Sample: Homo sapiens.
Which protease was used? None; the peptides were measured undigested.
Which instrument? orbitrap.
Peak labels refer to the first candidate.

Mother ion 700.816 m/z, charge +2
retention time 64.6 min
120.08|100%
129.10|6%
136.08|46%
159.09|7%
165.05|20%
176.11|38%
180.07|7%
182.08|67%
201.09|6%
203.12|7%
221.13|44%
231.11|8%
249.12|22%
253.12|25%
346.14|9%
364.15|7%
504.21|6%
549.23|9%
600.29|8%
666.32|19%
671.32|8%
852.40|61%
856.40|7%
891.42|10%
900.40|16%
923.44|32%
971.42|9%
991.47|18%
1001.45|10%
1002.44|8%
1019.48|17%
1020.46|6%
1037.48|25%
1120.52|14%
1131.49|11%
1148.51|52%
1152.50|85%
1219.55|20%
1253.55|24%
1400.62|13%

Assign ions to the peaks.
182.08 -> y1 +Y, 253.12 -> y2 +A, 666.32 -> y6, 852.40 -> y7 +W, 923.44 -> y8 +A, 1037.48 -> y9 +N, 1152.50 -> y10 +D, 1253.55 -> y11 +T, 249.12 -> b2 +FT, 364.15 -> b3 +D, 549.23 -> b5 +NA, 891.42 -> b7 +WR, 1019.48 -> b9 +GA, 1148.51 -> b10 +E, 1219.55 -> b11 +A, 231.11 -> b2-H2O, 346.14 -> b3-H2O, 1002.44 -> b9-NH3, 1131.49 -> b10-NH3, 221.13 -> a2, 991.47 -> a9, 1120.52 -> a10, 1400.62 -> p, 201.09 -> int. AE, 120.08 -> immonium F, 136.08 -> immonium Y, 159.09 -> immonium W

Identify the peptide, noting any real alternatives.
FTDNAWRGAEAY - 0.99